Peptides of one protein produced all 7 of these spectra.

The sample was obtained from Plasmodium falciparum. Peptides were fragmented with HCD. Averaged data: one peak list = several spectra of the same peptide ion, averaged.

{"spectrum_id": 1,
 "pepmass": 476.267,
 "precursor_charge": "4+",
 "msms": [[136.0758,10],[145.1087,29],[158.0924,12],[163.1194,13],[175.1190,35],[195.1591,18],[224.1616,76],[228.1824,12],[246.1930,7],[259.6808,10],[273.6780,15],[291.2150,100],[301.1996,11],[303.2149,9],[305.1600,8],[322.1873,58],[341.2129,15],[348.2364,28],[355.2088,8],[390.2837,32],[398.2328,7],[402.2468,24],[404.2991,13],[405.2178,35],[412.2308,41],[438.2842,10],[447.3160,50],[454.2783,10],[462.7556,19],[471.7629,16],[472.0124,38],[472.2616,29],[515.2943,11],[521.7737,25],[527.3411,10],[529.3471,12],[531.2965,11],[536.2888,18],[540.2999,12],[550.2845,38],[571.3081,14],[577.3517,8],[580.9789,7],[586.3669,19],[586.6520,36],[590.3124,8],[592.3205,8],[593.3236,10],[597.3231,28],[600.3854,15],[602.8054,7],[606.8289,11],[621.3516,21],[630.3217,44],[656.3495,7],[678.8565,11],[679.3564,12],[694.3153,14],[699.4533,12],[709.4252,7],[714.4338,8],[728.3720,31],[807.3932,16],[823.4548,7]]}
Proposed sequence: (itraq4)-K(itraq4)EYNEFLQDK(itraq4)R (prob. 0.99)
Marked peaks: y2 2+ at 224.1616; y2 at 447.3160; b4 2+ at 412.2308; precursor-NH3 4+ at 472.0124; b6 2+ at 550.2845; y1 at 175.1190; b9 2+ at 728.3720; cleaved tag at 145.1087; precursor-NH3 4+ isotope at 472.2616; y8 2+ at 597.3231; y5 2+ at 402.2468; precursor-H2O 4+ at 471.7629; b2 2+ at 273.6780; y7 2+ at 540.2999; y9 2+ isotope at 679.3564; y1-NH3 at 158.0924; y7-H2O 2+ at 531.2965; y9 2+ at 678.8565; b7 2+ at 606.8289; imm. Y at 136.0758; b3 2+ at 355.2088; b4 at 823.4548

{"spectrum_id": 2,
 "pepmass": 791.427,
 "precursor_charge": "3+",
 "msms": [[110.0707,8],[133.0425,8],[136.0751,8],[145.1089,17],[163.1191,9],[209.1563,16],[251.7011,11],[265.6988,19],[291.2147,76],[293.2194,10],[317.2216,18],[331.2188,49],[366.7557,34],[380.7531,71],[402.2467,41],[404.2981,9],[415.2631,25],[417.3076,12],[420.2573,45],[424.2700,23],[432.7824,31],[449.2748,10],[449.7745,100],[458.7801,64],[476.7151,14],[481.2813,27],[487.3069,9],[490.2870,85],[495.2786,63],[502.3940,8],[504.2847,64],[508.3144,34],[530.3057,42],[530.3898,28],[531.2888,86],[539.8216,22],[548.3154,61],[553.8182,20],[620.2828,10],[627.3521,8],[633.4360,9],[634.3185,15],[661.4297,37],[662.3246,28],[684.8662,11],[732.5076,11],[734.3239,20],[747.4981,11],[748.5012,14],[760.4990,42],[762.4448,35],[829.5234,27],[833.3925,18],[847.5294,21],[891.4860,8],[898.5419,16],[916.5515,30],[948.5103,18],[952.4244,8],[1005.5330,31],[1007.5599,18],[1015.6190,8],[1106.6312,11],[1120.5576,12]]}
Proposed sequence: (itraq4)-K(itraq4)LMVSC(cam)VFNGGETIQEK(itraq4) (prob. 0.99)
Marked peaks: y3-NH3 at 531.2888; y1 at 291.2147; b4 2+ at 380.7531; b6 2+ at 504.2847; b6-H2O 2+ at 495.2786; y3 at 548.3154; b3 2+ at 331.2188; y2 at 420.2573; b4 at 760.4990; y3-H2O at 530.3057; y2-H2O at 402.2467; b3 at 661.4297; y5 at 762.4448; y8 at 1005.5330; b2 at 530.3898; b5-H2O at 829.5234; b5-H2O 2+ at 415.2631; b5 2+ at 424.2700; b5 at 847.5294; b7 2+ at 553.8182; b2 2+ at 265.6988; b6 at 1007.5599; y7 at 948.5103; cleaved tag at 145.1089; b1 2+ at 209.1563; b1 at 417.3076; a4 at 732.5076; b7 at 1106.6312; a3 at 633.4360; imm. C(cam) at 133.0425; a2 at 502.3940; y6 at 891.4860; b8 2+ at 627.3521

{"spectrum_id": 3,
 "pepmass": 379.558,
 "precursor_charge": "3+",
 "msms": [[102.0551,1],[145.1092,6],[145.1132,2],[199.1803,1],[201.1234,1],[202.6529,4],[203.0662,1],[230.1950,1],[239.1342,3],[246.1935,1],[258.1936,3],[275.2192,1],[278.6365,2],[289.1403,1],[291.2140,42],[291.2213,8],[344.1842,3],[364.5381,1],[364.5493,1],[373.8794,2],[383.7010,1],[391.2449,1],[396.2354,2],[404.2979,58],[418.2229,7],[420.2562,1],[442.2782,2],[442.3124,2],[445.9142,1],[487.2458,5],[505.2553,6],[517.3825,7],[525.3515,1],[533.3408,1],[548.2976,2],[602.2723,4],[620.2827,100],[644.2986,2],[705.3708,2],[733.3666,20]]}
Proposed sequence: (itraq4)-LC(cam)SDILK(itraq4) (prob. 0.99)
Marked peaks: b4 at 620.2827; y2 at 404.2979; y1 at 291.2140; b5 at 733.3666; y3 at 517.3825; b2 at 418.2229; cleaved tag at 145.1092; b3 at 505.2553; b3-H2O at 487.2458; b4-H2O at 602.2723; y2 2+ at 202.6529; b1 at 258.1936; precursor-NH3 3+ at 373.8794; a5 at 705.3708; a1 at 230.1950; internal-SD at 203.0662

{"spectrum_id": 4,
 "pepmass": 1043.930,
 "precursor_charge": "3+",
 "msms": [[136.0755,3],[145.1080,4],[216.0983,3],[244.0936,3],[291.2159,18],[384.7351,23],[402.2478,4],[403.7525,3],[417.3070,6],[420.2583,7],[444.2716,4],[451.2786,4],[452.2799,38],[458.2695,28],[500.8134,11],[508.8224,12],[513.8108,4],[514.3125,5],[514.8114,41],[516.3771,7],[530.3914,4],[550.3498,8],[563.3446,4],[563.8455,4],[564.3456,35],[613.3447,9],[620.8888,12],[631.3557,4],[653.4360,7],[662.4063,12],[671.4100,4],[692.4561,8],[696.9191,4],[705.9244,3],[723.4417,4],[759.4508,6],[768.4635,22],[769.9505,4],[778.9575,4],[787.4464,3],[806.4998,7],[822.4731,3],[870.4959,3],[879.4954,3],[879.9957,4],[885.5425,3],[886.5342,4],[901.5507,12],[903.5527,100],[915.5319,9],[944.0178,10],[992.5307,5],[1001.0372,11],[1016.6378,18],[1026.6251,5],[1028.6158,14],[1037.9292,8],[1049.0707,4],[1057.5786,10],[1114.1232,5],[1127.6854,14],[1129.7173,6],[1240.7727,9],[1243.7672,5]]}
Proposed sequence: (itraq4)-K(itraq4)VHDFLVLTSQSNENLLPNK(itraq4)EK(itraq4) (prob. 0.99)
Marked peaks: y5 at 903.5527; b6 2+ at 514.8114; y5 2+ at 452.2799; b7 2+ at 564.3456; b5 2+ at 458.2695; b4 2+ at 384.7351; b4 at 768.4635; y1 at 291.2159; y6 at 1016.6378; b6 at 1028.6158; b7 at 1127.6854; b9-H2O 2+ at 662.4063; b8 2+ at 620.8888; y6 2+ at 508.8224; b15 2+ at 1001.0372; b16 2+ at 1057.5786; b14 2+ at 944.0178; b5 at 915.5319; internal-PNK(itraq4)E at 613.3447; b8 at 1240.7727; precursor-H2O 3+ at 1037.9292; y3 at 692.4561; y2 at 420.2583; b2 at 516.3771; b3 at 653.4360; y4 at 806.4998; y7 at 1129.7173; b1 at 417.3070; b15-NH3 2+ at 992.5307; y8 at 1243.7672; b17 2+ at 1114.1232; b13 2+ isotope at 879.9957; cleaved tag at 145.1080; b16-NH3 2+ at 1049.0707; b9 2+ at 671.4100; y2-H2O at 402.2478; b11 2+ at 778.9575; y5-NH3 at 886.5342; b11-H2O 2+ at 769.9505; internal-SQ at 216.0983; b13 2+ at 879.4954; y11 2+ at 787.4464; b13-H2O 2+ at 870.4959; y5-H2O at 885.5425; b10-H2O 2+ at 705.9244; internal-NE at 244.0936; b12 2+ at 822.4731; y4 2+ at 403.7525

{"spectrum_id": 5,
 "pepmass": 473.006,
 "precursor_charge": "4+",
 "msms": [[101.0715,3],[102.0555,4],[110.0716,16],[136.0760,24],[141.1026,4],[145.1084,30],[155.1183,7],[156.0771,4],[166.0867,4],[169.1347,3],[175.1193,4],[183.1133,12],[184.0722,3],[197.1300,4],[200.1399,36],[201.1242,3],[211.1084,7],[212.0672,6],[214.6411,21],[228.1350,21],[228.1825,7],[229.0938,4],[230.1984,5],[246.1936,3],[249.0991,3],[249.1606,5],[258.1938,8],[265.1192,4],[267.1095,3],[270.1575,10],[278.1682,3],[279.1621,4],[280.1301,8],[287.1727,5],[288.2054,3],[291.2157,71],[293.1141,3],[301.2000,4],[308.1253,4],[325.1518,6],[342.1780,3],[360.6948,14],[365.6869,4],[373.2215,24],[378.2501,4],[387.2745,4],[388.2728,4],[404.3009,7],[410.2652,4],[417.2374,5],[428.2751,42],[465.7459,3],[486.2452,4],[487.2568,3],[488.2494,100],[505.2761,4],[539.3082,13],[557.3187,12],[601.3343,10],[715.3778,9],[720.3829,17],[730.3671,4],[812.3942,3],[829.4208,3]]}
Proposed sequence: (itraq4)-IDDINNLNIYEHK(itraq4) (prob. 0.99)
Marked peaks: b3 at 488.2494; y1 at 291.2157; y2 at 428.2751; internal-IN-CO at 200.1399; cleaved tag at 145.1084; imm. Y at 136.0760; b2 at 373.2215; y2 2+ at 214.6411; internal-IN at 228.1350; y4 at 720.3829; imm. H at 110.0716; y4 2+ at 360.6948; y3-H2O at 539.3082; y3 at 557.3187; b4 at 601.3343; y3-H2O 2+ at 270.1575; b5 at 715.3778; b1 at 258.1938; y5 2+ at 417.2374; a1 at 230.1984; internal-NN at 229.0938; imm. E at 102.0555; y3 2+ at 279.1621; y2-H2O at 410.2652; internal-YE-CO at 265.1192; b6-NH3 at 812.3942; internal-INN at 342.1780; b6 at 829.4208; y6-NH3 2+ at 465.7459; internal-EH at 267.1095; internal-EH-H2O at 249.0991; internal-YE at 293.1141

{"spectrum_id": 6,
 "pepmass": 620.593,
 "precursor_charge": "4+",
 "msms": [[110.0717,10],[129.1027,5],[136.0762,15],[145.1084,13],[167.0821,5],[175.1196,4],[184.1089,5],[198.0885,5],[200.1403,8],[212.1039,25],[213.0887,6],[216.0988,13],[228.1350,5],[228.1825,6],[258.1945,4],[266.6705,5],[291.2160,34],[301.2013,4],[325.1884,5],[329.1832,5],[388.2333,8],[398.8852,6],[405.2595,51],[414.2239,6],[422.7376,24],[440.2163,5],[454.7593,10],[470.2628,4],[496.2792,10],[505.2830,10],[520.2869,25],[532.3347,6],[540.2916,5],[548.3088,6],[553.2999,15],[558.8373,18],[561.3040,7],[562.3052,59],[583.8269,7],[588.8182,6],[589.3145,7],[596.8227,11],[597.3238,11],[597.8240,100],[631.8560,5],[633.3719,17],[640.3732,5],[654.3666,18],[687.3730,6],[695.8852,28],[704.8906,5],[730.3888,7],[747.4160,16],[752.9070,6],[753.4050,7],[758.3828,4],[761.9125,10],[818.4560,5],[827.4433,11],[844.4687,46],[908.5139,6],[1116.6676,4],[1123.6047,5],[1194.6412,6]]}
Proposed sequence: (itraq4)-K(itraq4)DFTQTNALTNLPNLDNK(itraq4) (prob. 0.99)
Marked peaks: b8 2+ at 597.8240; b7 2+ at 562.3052; y2 at 405.2595; y6 at 844.4687; y1 at 291.2160; b10-H2O 2+ at 695.8852; internal-PN at 212.1039; y3 at 520.2869; y6 2+ at 422.7376; b9 2+ at 654.3666; y4 at 633.3719; y5 at 747.4160; b7-H2O 2+ at 553.2999; cleaved tag at 145.1084; internal-TN at 216.0988; y6-NH3 at 827.4433; b11 2+ at 761.9125; b5 2+ at 454.7593; b6-H2O 2+ at 496.2792; b6 2+ at 505.2830; y2-NH3 at 388.2333; internal-NL-CO at 200.1403; y5-NH3 at 730.3888; b11-NH3 2+ at 753.4050; b8-NH3 2+ at 589.3145; b2 at 532.3347; y6-NH3 2+ at 414.2239; b8 at 1194.6412; b5 at 908.5139; b11-H2O 2+ at 752.9070; b8-H2O 2+ at 588.8182; b10 2+ at 704.8906; b12 2+ at 818.4560; internal-NLP at 325.1884; internal-LTN at 329.1832; internal-NL at 228.1350; b2 2+ at 266.6705; internal-TN-H2O at 198.0885; b7 at 1123.6047; internal-PN-CO at 184.1089; internal-PNLD at 440.2163

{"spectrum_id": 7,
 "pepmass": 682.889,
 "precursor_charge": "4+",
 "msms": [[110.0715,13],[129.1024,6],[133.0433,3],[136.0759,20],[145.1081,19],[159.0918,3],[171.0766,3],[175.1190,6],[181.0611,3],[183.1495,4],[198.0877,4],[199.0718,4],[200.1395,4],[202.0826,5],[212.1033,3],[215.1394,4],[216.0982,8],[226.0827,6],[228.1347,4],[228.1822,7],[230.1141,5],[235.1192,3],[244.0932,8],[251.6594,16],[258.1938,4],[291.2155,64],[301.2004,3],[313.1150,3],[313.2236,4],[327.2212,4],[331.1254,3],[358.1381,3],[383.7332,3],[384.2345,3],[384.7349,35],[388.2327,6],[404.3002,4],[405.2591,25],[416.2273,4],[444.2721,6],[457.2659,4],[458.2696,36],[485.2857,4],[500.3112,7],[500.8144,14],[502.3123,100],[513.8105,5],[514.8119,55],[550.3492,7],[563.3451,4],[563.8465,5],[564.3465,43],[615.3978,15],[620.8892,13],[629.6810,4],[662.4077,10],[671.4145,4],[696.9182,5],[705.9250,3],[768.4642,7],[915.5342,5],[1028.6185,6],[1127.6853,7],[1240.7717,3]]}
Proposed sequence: (itraq4)-K(itraq4)VHDFLVLTSQSNENLLPNK(itraq4) (prob. 0.99)
Marked peaks: y3 at 502.3123; y1 at 291.2155; b6 2+ at 514.8119; b7 2+ at 564.3465; b5 2+ at 458.2696; b4 2+ at 384.7349; y2 at 405.2591; cleaved tag at 145.1081; y3 2+ at 251.6594; y4 at 615.3978; b8 2+ at 620.8892; imm. H at 110.0715; b9-H2O 2+ at 662.4077; internal-NE at 244.0932; internal-SQ at 216.0982; b4 at 768.4642; b7 at 1127.6853; y2-NH3 at 388.2327; internal-NE-H2O at 226.0827; b6 at 1028.6185; internal-SN at 202.0826; b5 at 915.5342; internal-NL-CO at 200.1395; b9 2+ at 671.4145; internal-LT at 215.1394; internal-NL at 228.1347; y3-NH3 at 485.2857; b14 3+ at 629.6810; internal-SQ-H2O at 198.0877; b3 2+ at 327.2212; internal-PN at 212.1033; b8 at 1240.7717; internal-NEN at 358.1381; internal-SNE at 331.1254; b10-H2O 2+ at 705.9250; internal-SNE-H2O at 313.1150

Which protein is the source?
High molecular weight rhoptry protein 2 (RhopH2, C0H571).

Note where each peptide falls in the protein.
LCSDILK (45-51), KVHDFLVLTSQSNENLLPNK (169-188), KVHDFLVLTSQSNENLLPNKEK (169-190), IDDINNLNIYEHK (323-335), KDFTQTNALTNLPNLDNK (476-493), KLMVSCVFNGGETIQEK (846-862), KEYNEFLQDKR (994-1004).

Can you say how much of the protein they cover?
Coverage = 88/1378 residues = 6%.